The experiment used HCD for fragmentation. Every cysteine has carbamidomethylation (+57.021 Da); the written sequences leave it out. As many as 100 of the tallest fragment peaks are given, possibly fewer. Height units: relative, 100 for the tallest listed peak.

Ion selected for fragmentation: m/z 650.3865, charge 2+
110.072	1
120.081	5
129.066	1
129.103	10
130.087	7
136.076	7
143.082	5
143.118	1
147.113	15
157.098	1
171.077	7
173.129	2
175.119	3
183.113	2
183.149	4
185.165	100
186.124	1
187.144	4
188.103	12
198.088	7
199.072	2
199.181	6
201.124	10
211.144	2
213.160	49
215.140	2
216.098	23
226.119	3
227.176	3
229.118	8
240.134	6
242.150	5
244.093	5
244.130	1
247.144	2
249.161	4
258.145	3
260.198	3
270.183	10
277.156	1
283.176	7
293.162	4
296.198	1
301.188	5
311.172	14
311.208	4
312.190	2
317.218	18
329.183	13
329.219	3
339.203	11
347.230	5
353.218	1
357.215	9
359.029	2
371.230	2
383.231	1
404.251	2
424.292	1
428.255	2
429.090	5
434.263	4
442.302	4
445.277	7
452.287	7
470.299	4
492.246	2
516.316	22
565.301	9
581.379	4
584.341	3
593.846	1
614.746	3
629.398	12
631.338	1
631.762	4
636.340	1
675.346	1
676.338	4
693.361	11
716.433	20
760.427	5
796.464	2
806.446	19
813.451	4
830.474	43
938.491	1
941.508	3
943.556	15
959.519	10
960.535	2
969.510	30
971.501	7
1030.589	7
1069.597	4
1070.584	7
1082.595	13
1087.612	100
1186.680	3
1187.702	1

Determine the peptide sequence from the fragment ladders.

For the precursor at m/z 650.3865 in charge state 2+, the neutral mass is 1298.758 Da.

y series, read from the C-terminus, starting from water plus a proton (19.018):
y1 147.113: +128.095 = K
y2 260.198: +113.085 = L/I
y3 317.218: +57.020 = G
y4 445.277: +128.059 = Q
y5 516.316: +71.039 = A
y6 629.398: +113.082 = L/I
y7 716.433: +87.035 = S
y8 830.474: +114.041 = N
y9 943.556: +113.082 = L/I
y10 1030.589: +87.033 = S
y11 1087.612: +57.023 = G
y12 1186.680: +99.068 = V
Between the last y ion and the whole peptide (MH+): 113.09 = L/I

Series: b; read from: N-terminus; start: a proton (1.007):
b2 213.160: +212.153 = a gap that may be L/I + V (this step gives no order)
b3 270.183: +57.023 = G
b4 357.215: +87.032 = S
b5 470.299: +113.084 = L/I
b6 584.341: +114.042 = N

For the matched peptide, IVGSLNSIAQGLK, the calculated mass is 1298.756 Da. Note that the steps do not separate L from I.

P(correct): 0.99
Annotated peaks: 185.165 -> a2, 1087.612 -> y11, 213.160 -> b2, 830.474 -> y8, 516.316 -> y5, 716.433 -> y7, 317.218 -> y3, 147.113 -> y1, 943.556 -> y9, 629.398 -> y6, 339.203 -> b4-H2O, 129.103 -> y1-H2O, 201.124 -> internal SL, 270.183 -> b3, 357.215 -> b4, 130.087 -> y1-NH3, 1070.584 -> y11-NH3, 445.277 -> y4, 452.287 -> b5-H2O, 1030.589 -> y10, 240.134 -> internal GSL-H2O, 442.302 -> a5, 1069.597 -> y11-H2O, 813.451 -> y8-NH3, 470.299 -> b5, 260.198 -> y2, 226.119 -> internal VGS-H2O, 258.145 -> internal GSL, 1186.680 -> y12, 584.341 -> b6, 329.219 -> a4, 173.129 -> internal SL-CO, 428.255 -> y4-NH3, 183.113 -> internal SL-H2O, 244.130 -> internal VGS, 157.098 -> internal VG, 593.846 -> y12^2